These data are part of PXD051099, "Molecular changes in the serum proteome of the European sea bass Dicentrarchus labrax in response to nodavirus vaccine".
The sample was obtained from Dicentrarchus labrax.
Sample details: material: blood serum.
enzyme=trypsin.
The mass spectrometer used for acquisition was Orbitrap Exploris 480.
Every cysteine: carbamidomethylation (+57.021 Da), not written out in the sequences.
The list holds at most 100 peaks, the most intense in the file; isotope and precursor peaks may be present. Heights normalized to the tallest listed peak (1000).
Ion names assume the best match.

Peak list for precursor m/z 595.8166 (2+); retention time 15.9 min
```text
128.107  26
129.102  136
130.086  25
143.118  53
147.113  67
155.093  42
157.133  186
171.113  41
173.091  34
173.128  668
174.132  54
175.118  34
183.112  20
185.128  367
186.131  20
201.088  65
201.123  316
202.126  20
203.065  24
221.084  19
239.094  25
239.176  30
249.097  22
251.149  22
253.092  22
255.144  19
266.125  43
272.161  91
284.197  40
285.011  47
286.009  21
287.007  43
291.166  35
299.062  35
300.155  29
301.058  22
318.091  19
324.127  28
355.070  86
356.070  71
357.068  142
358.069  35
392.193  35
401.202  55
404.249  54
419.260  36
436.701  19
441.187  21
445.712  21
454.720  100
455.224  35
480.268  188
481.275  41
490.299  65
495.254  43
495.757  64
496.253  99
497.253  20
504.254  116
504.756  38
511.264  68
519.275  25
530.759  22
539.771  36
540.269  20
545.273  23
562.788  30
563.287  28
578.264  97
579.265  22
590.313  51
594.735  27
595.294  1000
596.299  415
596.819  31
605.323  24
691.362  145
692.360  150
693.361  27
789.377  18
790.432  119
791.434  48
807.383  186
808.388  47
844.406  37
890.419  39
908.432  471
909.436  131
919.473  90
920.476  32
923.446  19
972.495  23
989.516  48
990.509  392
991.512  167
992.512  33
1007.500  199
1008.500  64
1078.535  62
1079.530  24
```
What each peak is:
y1-H2O 129.102
y1-NH3 130.086
y1 147.113
a2 173.128
a2 isotope 174.132
b2-H2O 183.112
b2 201.123
b2 isotope 202.126
b3 272.161
int(VAE) 300.155
b4 401.202
y3 404.249
y9^2 495.757
y4 519.275
y5 590.313
y6 691.362
y7 790.432
y7 isotope 791.434
y8 919.473
y8 isotope 920.476
y9-H2O 972.495
y9 990.509
y9 isotope 991.512
y9 2nd isotope 992.512
Potential peptides: {"TVAEVTADKQ(+0.98)K": "fairly confident"}
Elemental formula: C50H87N13O20 | Precursor error: -0.3 ppm | Explained intensity: 31% | Bond coverage: 8 of 10